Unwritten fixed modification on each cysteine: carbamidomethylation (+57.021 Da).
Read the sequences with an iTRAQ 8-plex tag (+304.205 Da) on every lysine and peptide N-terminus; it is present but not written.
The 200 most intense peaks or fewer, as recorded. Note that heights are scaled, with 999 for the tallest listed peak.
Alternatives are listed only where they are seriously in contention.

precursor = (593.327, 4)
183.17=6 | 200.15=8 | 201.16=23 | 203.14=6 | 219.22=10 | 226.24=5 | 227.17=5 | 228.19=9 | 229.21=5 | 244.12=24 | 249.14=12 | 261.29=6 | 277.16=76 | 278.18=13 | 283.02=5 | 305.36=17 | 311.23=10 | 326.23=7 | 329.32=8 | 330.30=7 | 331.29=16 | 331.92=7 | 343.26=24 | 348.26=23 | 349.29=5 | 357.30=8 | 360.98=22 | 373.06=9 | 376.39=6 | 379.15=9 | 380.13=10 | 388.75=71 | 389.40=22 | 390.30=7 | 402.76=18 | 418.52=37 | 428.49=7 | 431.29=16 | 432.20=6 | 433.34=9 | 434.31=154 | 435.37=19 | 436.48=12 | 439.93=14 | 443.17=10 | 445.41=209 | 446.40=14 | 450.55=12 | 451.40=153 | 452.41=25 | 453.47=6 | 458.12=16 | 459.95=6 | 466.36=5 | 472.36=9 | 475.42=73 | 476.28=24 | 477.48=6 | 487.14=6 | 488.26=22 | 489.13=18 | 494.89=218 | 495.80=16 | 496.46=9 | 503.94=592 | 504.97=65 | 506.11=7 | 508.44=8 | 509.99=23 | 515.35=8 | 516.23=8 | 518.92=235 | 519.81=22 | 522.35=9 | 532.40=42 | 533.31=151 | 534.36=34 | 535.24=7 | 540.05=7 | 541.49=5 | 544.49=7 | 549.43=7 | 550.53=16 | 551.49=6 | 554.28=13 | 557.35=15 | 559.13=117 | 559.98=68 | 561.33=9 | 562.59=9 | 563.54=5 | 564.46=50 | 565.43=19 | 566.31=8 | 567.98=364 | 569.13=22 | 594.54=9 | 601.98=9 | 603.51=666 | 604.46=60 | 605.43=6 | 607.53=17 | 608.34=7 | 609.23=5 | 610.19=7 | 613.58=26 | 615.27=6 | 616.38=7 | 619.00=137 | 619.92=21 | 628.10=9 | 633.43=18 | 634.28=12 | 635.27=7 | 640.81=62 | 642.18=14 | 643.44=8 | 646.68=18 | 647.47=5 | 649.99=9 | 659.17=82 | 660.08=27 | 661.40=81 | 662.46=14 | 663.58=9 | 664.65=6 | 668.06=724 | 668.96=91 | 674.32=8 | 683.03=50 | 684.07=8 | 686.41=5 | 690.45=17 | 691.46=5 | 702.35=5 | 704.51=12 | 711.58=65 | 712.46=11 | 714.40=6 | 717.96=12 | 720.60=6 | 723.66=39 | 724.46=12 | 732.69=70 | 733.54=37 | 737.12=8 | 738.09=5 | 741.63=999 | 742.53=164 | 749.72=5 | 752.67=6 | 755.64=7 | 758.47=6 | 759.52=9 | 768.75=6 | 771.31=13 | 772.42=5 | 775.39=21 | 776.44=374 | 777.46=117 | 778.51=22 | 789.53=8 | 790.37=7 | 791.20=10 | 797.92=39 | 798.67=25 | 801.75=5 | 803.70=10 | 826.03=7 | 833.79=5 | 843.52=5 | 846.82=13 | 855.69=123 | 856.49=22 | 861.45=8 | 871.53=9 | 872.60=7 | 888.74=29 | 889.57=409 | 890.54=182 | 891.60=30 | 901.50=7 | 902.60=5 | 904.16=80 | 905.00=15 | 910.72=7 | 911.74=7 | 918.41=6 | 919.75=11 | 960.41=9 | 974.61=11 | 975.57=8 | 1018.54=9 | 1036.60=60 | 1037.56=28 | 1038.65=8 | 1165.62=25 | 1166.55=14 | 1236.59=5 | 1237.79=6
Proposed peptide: EVQDLFEAQGNDRLK
Assignment confidence: almost certain
Alternatives: nothing close
Mods: only the fixed ones | Theoretical neutral mass: 2369.2800 Da | Matched intensity: 73% | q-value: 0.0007 | Precursor neutral mass: 2369.279 Da | Stretches of unproven order: N11-D12
Peak annotations:
y3(2+)	360.98
b1	434.31
b1 M+1	435.37
b5(2+)	445.41
y1	451.40
y1 M+1	452.41
y5(2+)	475.42
y10(3+) or y6-18(2+)	494.89
y6(2+)	503.94
b6(2+)	518.92
b2	533.31
b2 M+1	534.36
y7-18(2+)	559.13
y2	564.46
y2 M+1	565.43
y7(2+)	567.98
y8(2+)	603.51
b8(2+)	619.00
y9-18(2+)	659.17
b3	661.40
b3 M+1	662.46
y9(2+)	668.06
b9(2+)	683.03
b10(2+)	711.58
y10(2+)	741.63
b4	776.44
b4 M+1	777.46
y11(2+)	797.92
y12(2+)	855.69
b5	889.57
b5 M+1	890.54
b13(2+)	904.16
b6	1036.60
b6 M+1	1037.56
b7	1165.62
b7 M+1	1166.55

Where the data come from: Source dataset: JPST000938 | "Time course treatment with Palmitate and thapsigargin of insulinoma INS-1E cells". Source organism: Rattus rattus. Experimental condition: material: INS-1E insulinoma cells; strain: INS-1E. enzyme=trypsin. Acquisition details: instrument LTQ Orbitrap Velos, fragmentation CID. Fragments were measured at unit resolution, so match them within 0.5 m/z.